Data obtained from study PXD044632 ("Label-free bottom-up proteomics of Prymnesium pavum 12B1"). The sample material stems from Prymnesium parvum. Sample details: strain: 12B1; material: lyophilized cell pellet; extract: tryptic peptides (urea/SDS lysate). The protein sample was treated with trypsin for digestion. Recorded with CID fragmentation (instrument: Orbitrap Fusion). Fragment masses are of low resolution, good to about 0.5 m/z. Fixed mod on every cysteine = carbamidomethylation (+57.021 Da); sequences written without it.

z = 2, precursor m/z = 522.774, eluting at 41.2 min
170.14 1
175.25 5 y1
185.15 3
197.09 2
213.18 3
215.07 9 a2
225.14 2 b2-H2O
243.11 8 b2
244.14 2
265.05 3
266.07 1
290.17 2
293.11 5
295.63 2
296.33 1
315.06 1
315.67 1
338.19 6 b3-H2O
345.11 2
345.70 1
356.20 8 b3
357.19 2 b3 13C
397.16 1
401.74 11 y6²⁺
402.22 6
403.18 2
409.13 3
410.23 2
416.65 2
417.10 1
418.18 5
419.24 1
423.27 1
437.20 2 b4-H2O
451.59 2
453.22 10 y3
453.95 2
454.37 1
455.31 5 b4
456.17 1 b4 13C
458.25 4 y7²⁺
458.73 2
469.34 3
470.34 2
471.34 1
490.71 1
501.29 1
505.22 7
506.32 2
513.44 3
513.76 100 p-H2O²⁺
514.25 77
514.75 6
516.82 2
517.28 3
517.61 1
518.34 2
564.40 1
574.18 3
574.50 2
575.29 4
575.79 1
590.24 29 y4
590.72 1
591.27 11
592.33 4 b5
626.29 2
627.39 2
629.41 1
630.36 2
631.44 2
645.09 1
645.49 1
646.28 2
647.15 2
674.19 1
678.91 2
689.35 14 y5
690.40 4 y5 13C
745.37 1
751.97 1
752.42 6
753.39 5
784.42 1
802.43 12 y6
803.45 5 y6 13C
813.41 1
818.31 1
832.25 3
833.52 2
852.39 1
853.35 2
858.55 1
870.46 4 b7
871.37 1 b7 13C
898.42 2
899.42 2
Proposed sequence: EILVHYDR 99%
Calculated mass: 1043.5400 Da
Share of listed intensity explained: 50%
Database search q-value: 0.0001
Neutral mass: 1043.533 Da
Residues the ladder does not order: Y6-D7